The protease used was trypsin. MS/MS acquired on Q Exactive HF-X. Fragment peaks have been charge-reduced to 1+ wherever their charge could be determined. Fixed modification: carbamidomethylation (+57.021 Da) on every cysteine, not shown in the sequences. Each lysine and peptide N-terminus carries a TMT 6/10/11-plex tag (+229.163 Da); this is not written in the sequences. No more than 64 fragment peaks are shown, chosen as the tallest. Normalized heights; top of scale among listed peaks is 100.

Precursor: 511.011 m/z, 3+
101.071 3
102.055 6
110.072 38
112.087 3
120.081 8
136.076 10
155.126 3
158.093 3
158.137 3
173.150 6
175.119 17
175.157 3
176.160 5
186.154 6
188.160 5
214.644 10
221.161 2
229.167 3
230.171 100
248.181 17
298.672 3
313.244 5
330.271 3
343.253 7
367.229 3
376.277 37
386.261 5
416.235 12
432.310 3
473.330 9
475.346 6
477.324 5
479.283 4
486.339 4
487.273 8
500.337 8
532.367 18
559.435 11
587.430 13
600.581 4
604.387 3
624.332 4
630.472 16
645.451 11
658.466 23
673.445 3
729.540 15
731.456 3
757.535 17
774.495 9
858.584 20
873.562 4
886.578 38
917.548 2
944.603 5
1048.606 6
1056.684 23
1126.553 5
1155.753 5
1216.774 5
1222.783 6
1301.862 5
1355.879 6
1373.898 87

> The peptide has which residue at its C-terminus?
K, lysine.

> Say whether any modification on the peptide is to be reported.
No, none to report.

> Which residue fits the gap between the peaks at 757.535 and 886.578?
Observed difference: 129.043. Matching residue: glutamate (E). Residue mass: 129.043.

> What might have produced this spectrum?
KAVELGVK
Certainty: 0.99

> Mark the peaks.
intact tag 230.171 | b4 886.578 | y1 376.277 | b6 1056.684 | b2 658.466 | a4 858.584 | y3 532.367 | b3 757.535 | a2 630.472 | a3 729.540 | b1 587.430 | a1 559.435 | y4 645.451 | y5 774.495 | b5(2+) 500.337 | y2 475.346 | imm E 102.055 | y7 944.603 | b7 1155.753 | y6 873.562